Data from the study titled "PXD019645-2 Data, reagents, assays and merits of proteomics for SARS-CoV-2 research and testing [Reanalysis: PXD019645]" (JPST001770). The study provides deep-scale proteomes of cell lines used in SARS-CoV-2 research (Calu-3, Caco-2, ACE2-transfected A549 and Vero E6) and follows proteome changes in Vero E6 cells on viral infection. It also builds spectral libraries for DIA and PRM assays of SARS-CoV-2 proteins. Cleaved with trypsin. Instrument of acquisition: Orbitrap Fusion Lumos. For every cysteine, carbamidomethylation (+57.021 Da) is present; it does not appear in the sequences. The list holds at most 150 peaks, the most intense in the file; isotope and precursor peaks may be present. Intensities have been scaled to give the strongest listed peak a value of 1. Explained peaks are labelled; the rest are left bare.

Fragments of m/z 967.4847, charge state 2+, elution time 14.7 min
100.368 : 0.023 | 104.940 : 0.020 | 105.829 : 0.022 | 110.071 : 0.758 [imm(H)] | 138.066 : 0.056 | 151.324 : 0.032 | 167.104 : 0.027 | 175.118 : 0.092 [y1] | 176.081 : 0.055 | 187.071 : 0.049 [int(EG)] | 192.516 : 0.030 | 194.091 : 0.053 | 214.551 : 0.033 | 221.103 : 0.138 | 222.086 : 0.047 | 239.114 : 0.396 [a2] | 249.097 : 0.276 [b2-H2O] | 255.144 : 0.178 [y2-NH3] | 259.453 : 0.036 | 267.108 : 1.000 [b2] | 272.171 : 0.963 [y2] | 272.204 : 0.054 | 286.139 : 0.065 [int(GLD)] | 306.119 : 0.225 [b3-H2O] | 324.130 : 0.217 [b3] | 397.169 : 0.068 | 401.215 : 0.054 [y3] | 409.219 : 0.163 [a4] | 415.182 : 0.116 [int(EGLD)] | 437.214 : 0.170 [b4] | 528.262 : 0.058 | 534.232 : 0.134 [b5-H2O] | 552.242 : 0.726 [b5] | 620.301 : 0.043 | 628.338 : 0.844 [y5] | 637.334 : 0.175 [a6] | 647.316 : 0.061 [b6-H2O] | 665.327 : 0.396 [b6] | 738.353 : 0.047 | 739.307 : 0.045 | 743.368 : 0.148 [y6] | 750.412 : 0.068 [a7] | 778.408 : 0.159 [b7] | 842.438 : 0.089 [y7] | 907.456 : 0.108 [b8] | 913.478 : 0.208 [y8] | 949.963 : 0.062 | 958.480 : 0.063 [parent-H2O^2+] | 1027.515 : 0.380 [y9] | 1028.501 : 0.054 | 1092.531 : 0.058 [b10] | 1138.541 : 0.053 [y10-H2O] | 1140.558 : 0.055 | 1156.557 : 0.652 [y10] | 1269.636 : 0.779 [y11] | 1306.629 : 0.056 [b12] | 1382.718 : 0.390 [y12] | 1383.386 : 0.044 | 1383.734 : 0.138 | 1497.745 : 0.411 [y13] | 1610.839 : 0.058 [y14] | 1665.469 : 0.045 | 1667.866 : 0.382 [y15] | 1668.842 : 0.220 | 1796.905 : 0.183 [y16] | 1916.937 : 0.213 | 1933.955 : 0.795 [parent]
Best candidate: HEGLDIIENAVDNLEPR
Probability correct: 99%
Also possible: nothing close
Modifications: none; Elemental formula: C82H132N24O30; Matched intensity: 88%; Bonds covered: 15 of 16; Observed mass: 1932.955 Da; Residues the ladder does not order: N13-L14